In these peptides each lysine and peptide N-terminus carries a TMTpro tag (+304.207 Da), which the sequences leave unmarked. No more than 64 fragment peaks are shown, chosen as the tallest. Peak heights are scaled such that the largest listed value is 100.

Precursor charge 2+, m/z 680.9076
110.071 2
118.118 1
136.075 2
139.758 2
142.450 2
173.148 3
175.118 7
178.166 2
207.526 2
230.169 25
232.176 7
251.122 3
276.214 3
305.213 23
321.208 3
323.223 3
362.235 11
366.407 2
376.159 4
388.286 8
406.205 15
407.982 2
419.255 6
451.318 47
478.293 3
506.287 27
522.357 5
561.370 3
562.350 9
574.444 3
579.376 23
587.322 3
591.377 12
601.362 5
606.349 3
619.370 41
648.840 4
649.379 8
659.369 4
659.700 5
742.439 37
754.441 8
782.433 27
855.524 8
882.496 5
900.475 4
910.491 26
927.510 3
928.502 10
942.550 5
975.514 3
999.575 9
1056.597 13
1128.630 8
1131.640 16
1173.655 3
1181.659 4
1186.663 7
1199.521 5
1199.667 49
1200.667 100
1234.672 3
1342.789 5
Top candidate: GGSIYQK
Estimated confidence: 99%
Mods: only the fixed ones
Monoisotopic mass: 1359.8007 Da
Bond coverage: 6 of 6
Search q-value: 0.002
Measured neutral mass: 1359.801 Da
Cleavage: one end was not made by the enzyme
Peaks accounted for: {"451.318": "y1", "619.370": "b4", "742.439": "y3", "782.433": "b5", "506.287": "b3", "910.491": "b6", "579.376": "y2", "305.213": "whole tag", "591.377": "a4", "362.235": "b1", "562.350": "y2-NH3", "999.575": "y6", "754.441": "a5", "855.524": "y4", "419.255": "b2", "601.362": "b4-H2O", "942.550": "y5", "882.496": "a6", "478.293": "a3", "136.075": "Imm-Y"}

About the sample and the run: Sampled organism(s): Mus musculus. Enzymatic digestion was performed using trypsin. The instrument in this experiment was Orbitrap Fusion Lumos.